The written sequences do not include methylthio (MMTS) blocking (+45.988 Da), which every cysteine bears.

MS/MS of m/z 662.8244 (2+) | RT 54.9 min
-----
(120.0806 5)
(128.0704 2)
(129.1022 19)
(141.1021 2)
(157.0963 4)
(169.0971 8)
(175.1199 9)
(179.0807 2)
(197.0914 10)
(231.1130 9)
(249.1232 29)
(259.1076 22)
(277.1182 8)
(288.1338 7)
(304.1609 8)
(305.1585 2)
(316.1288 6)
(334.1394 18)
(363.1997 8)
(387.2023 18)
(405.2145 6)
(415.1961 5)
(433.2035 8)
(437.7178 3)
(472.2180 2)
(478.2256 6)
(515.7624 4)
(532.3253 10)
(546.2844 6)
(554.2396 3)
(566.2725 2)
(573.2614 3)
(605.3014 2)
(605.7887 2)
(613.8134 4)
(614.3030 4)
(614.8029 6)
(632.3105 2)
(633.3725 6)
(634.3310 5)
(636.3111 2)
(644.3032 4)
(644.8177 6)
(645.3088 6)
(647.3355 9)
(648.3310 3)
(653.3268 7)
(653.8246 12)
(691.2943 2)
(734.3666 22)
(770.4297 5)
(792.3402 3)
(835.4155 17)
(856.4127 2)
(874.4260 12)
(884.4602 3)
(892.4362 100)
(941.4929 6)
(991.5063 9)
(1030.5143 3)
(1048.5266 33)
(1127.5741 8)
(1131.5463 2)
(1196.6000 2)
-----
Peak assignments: 175.1199 is y1, 304.1609 is y2, 546.2844 is y4, 647.3355 is y5, 734.3666 is y6, 835.4155 is y7, 991.5063 is y9, 1048.5266 is y10, 277.1182 is b2, 334.1394 is b3, 433.2035 is b4, 892.4362 is b9, 437.7178 is y8-H2O^2, 1030.5143 is y10-H2O, 515.7624 is y10-H2O^2, 259.1076 is b2-H2O, 316.1288 is b3-H2O, 415.1961 is b4-H2O, 472.2180 is b5-H2O, 573.2614 is b6-H2O, 874.4260 is b9-H2O, 249.1232 is a2, 405.2145 is a4, 129.1022 is internal GV-CO, 157.0963 is internal GV, 120.0806 is Imm-F
Hits:
1. EFGVGTSTIEER	0.99
Error: +2.7 ppm; Matched intensity: 66%; Protein's organism: Rattus norvegicus; Stretches of unproven order: E1-F2

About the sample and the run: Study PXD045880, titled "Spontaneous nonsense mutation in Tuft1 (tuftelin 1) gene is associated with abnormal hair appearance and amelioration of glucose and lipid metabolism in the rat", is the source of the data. Sample origin: Rattus norvegicus. Sample conditions: strain: BXH6 recombinant inbred; material: liver; genotype: Tuft1 nonsense mutant. Cleavage enzyme: trypsin. The spectra come from Orbitrap Exploris 480, and fragmentation was by HCD.